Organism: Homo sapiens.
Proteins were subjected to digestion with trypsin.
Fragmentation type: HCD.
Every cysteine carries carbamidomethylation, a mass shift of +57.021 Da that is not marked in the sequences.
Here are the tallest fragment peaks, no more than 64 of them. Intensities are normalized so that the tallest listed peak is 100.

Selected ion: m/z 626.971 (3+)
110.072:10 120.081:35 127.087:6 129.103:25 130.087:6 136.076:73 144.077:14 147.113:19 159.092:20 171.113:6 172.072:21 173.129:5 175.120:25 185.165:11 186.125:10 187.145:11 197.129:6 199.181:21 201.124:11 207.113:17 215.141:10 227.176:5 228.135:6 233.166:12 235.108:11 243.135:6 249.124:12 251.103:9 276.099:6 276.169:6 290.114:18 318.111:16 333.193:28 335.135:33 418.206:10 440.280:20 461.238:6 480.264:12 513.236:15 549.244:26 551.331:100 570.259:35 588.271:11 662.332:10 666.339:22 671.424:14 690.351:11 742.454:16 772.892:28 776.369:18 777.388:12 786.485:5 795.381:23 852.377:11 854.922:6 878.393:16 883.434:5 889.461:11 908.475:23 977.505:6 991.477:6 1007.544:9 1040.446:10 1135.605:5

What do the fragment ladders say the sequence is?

Neutral precursor mass: 1877.891 Da, from m/z 626.971 at charge 3+.

y ladder from the C-terminus, baseline water + proton = 19.018:
y1 147.113: +128.095 = K
y2 333.193: +186.080 = W
y3 480.264: +147.071 = F
y4 666.339: +186.075 = W
y5 795.381: +129.042 = a mass that would fit E
y6 908.475: +113.094 = L/I
y7 1007.544: +99.069 = V
y8 1135.605: +128.061 = Q
From the last y ion to the whole peptide (MH+): 743.29 = residues not identified by this step

b series, N-terminal end first, starting from the mass of a proton (1.007):
b2 172.072: +171.065 = a gap (could be G + N, in either order)
b3 335.135: +163.063 = Y

Across the two ladders, b 335.135 to the complement of y 1135.605: 409.17 = residues not identified by this step

From these steps alone: [gap 171.065]Y[gap 409.17]QVL[gap 129.042]WFWK. Any L could be I.

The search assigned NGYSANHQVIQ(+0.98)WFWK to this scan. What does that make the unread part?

The gap of 171.065 is NG, calculated 171.064.
The gap of 409.17 is SANH, calculated 409.171.
The gap of 129.042 is Q(+0.98), calculated 129.043.
The whole peptide comes to 1877.885 Da, against 1877.891 measured.

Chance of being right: 99%
Peak labels:
110.072,immonium H
120.081,immonium F
129.103,y1-H2O
130.087,y1-NH3
136.076,immonium Y
144.077,a2
147.113,y1
159.092,immonium W
172.072,b2
318.111,b3-NH3
333.193,y2
335.135,b3
480.264,y3
666.339,y4
772.892,y12²⁺
795.381,y5
908.475,y6
1007.544,y7
1135.605,y8